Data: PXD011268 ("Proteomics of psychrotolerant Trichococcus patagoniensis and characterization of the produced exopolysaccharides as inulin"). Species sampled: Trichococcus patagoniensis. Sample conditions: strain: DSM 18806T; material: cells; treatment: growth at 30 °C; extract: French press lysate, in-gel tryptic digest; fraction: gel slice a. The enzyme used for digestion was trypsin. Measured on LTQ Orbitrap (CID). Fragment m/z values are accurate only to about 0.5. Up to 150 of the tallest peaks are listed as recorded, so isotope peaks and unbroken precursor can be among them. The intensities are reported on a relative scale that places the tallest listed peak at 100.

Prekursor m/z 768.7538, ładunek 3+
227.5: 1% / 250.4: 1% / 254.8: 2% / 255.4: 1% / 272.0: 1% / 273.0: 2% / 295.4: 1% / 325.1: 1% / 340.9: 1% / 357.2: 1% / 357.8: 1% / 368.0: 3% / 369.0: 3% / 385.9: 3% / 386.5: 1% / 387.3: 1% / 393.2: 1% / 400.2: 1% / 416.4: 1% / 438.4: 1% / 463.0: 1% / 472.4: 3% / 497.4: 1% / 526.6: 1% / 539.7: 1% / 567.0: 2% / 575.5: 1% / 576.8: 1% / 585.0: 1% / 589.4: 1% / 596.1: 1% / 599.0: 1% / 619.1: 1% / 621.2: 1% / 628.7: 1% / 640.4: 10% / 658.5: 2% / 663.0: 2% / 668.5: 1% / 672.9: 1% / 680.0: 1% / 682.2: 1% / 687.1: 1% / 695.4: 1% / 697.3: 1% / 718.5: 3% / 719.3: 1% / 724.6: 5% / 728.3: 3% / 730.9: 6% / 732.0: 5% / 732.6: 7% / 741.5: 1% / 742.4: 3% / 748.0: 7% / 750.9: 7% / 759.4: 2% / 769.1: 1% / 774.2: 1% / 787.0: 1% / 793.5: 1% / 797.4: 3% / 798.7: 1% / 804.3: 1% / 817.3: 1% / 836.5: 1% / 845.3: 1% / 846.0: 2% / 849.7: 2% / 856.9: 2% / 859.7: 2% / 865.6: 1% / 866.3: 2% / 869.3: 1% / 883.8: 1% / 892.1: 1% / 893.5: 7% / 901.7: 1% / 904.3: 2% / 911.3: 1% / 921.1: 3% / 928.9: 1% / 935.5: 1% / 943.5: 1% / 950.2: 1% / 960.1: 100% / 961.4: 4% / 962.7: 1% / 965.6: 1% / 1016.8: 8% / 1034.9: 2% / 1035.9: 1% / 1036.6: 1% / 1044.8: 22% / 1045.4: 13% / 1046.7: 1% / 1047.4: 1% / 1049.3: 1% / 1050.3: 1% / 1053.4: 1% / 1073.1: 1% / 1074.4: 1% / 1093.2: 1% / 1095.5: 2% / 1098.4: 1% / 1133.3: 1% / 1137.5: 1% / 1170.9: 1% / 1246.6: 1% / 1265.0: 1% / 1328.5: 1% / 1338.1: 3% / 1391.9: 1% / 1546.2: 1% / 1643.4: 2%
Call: NTGLPWELGLAEAHQTLVLNK, 90%
Modified residues: none; Chemical formula: C104H166N28O31; Theoretical neutral mass: 2303.2274 Da; Error: +5.3 ppm; Matched intensity: 50%; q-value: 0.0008; Neutral mass: 2303.240 Da
Fragment annotation: 640.4 y17+++, 730.9 y20+++, 797.4 y7-H2O, 893.5 b8-H2O, 960.1 y17++, 1016.8 y18++, 1044.8 y19++, 1095.5 y20++